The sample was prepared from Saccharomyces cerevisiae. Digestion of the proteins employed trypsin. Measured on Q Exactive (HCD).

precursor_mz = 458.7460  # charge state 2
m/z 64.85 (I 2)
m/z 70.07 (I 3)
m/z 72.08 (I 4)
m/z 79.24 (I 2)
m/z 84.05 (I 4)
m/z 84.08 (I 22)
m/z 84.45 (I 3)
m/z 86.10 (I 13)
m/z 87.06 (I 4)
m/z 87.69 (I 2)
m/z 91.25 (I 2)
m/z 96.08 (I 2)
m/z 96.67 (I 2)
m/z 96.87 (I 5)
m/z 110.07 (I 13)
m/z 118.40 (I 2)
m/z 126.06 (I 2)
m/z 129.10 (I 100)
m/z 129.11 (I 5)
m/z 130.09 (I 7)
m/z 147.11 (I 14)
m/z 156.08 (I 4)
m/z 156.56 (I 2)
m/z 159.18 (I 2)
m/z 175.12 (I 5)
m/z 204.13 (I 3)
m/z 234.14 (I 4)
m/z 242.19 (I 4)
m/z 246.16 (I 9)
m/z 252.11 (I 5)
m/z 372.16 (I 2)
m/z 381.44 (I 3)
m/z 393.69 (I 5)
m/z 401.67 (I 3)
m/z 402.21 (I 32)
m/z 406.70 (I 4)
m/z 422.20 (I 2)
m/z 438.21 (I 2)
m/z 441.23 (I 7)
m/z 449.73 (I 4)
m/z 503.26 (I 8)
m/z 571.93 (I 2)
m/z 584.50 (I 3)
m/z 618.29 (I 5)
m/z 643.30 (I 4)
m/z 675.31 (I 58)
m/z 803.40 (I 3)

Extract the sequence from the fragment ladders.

Neutral mass 915.477 Da (precursor m/z 458.7460, 2+).

y series, reading in from the C-terminus, initial value water plus a proton (19.018):
y1 175.12: +156.10 = R
y2 246.16: +71.04 = A
y4 503.26: +257.10 = maybe A + W, or C(+57.02) + P, or E + Q; order not shown
y5 618.29: +115.03 = D
y6 675.31: +57.02 = G
y7 803.40: +128.09 = K
End of the y ladder to MH+: 113.08 = L/I

The steps fix LKGD[257.10 Da]AR, where a mass stands for residues that they leave open. Mass does not tell L from I, so L stands for either.

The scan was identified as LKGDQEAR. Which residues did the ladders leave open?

QE weighs 257.101, for the gap of 257.10.
Total: 915.477 Da calculated, 915.477 Da from the precursor.

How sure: 0.99
Interpreted peaks: 675.31: y6, 402.21: y7(2+), 84.08: immonium K-NH3, 86.10: immonium L/I, 246.16: y2, 503.26: y4, 175.12: y1, 129.11: immonium R, 393.69: y7-NH3(2+), 618.29: y5, 242.19: b2, 84.05: immonium E-H2O, 803.40: y7